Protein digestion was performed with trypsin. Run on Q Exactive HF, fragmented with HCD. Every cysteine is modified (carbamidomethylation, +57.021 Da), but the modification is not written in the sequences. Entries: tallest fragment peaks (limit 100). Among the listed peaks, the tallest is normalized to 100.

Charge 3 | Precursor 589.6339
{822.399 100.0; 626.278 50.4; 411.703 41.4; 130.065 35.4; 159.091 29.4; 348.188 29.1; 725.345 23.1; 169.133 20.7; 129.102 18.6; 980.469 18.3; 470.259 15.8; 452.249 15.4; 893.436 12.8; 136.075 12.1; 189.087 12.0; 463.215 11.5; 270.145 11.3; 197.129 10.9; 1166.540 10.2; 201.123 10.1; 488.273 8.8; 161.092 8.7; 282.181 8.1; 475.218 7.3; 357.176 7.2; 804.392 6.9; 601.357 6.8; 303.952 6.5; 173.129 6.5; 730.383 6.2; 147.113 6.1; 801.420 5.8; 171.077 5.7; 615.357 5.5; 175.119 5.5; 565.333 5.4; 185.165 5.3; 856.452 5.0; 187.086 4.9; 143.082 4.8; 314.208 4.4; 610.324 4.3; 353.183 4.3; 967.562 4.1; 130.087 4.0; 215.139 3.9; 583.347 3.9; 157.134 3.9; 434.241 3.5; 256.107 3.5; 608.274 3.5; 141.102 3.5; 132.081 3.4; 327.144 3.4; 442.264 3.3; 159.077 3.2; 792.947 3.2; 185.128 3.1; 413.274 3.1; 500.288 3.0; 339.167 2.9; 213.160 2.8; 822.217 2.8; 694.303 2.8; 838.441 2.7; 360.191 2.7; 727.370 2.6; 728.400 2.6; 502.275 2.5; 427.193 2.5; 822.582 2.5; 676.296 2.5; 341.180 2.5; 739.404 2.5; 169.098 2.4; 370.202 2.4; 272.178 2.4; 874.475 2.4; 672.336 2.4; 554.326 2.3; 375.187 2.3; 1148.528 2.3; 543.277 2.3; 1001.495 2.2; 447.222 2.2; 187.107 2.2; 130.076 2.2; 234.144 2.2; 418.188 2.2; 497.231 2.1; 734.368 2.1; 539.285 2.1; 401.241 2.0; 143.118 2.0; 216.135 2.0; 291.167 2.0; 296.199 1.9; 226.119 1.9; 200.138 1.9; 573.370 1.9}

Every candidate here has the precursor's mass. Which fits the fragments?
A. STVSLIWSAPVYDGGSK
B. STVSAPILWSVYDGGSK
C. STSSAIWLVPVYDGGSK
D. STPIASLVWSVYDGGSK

Answer: A, STVSLIWSAPVYDGGSK. The counts of b and y ions that match are 17 for A, 10 for B, 10 for C and 9 for D.

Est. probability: 0.90
Interpreted peaks: 129.102 (y(1)-H2O) | 130.087 (y(1)-NH3) | 136.075 (immonium Y) | 141.102 (int. AP-CO) | 147.113 (y(1)) | 159.077 (int. SA) | 159.091 (immonium W) | 161.092 (a(2)) | 169.098 (int. AP) | 169.133 (int. PV-CO) | 171.077 (b(2)-H2O) | 173.129 (int. TV-CO) | 187.107 (int. VS) | 189.087 (b(2)) | 197.129 (int. PV) | 201.123 (int. TV) | 216.135 (y(2)-H2O) | 234.144 (y(2)) | 270.145 (b(3)-H2O) | 291.167 (y(3)) | 296.199 (int. SLI-H2O) | 314.208 (int. SLI) | 348.188 (y(4)) | 357.176 (b(4)-H2O) | 360.191 (int. PVY) | 375.187 (b(4)) | 401.241 (int. TVSL) | 411.703 (y(8)++) | 413.274 (int. VSLI) | 447.222 (y(9)++) | 463.215 (y(5)) | 470.259 (b(5)-H2O) | 475.218 (int. PVYD) | 488.273 (b(5)) | 500.288 (int. SLIW) | 583.347 (b(6)-H2O) | 601.357 (b(6)) | 626.278 (y(6)) | 725.345 (y(7)) | 804.392 (y(8)-H2O) | 822.399 (y(8)) | 856.452 (b(8)-H2O) | 893.436 (y(9)) | 980.469 (y(10)) | 1148.528 (y(11)-H2O) | 1166.540 (y(11))